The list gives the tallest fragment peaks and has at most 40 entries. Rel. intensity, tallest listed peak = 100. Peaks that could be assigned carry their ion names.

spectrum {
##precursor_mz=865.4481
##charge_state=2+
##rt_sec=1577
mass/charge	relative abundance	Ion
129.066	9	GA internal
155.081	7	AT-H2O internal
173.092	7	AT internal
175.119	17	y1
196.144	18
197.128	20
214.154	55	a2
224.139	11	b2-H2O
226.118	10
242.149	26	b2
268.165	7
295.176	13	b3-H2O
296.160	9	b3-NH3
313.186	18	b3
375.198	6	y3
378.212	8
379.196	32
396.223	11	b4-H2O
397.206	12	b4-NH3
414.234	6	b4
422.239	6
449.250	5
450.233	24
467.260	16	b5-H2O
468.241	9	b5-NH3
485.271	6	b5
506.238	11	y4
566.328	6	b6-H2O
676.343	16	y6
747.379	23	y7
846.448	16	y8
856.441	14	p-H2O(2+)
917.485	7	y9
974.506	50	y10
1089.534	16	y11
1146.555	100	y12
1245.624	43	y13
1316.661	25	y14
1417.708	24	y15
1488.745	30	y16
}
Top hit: QIATAVGDGAVAGIMAER, 99%
Calculated mass: 1728.8829 Da
Share of listed intensity explained: 83%
Backbone bonds with an ion: 14 of 17
Residues the ladder does not order: Q1-I2, G13-I14, A16-E17

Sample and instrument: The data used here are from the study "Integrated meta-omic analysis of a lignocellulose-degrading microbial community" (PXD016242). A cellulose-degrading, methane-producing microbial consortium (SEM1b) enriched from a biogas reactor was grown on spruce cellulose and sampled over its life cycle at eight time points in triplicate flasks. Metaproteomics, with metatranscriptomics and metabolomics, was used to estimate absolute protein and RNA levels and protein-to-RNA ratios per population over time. Recorded for this sample: organism: SEM1b microbial consortium (Ruminiclostridium thermocellum, Coprothermobacter proteolyticus, Methanothermobacter thermautotrophicus and others); material: cells from culture; medium: spruce cellulose medium; time: 18 h. Enzyme: trypsin. Acquired on Q Exactive with HCD.